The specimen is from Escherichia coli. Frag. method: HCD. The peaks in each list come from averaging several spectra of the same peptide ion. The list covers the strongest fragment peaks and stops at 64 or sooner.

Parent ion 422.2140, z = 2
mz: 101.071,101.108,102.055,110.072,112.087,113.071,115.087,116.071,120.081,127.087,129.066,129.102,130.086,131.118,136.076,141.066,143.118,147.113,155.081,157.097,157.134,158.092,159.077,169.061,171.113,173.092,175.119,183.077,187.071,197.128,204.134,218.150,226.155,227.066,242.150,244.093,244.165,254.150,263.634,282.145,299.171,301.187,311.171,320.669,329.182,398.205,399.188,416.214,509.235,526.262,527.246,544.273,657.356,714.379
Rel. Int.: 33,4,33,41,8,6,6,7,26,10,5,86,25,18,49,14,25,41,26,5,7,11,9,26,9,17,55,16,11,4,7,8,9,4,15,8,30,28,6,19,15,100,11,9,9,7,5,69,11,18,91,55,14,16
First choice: EGLQDGPK
Assignment confidence: 99%
Not ruled out: none
Molecular formula: C35H58N10O14 | Calculated monoisotopic mass: 842.4134 Da | Share of listed intensity explained: 70% | Protein: Proline/betaine transporter (proP, P0C0L7) | Position in protein: 240-247 | Taxon: Escherichia coli | Order not shown by the fragments: none
Fragment annotation: {"301.187": "y3+", "527.246": "y5-NH3+", "129.102": "y1-H2O+", "416.214": "y4+", "544.273": "y5+", "147.113": "y1+", "102.055": "a1+", "101.071": "Imm-Q", "244.165": "y2+", "169.061": "b2-H2O+", "155.081": "internal-GP", "130.086": "y1-NH3+", "143.118": "internal-GL-CO", "282.145": "b3-H2O+", "526.262": "y5-H2O+", "714.379": "y7+", "299.171": "internal-GLQ", "242.150": "internal-LQ", "657.356": "y6+", "187.071": "b2+", "127.087": "internal-GP-CO", "159.077": "a2+", "226.155": "y2-H2O+", "171.113": "internal-GL", "329.182": "y6++", "320.669": "y6-NH3++", "244.093": "internal-QD", "398.205": "y4-H2O+", "263.634": "y5-H2O++", "399.188": "y4-NH3+", "101.108": "Imm-K"}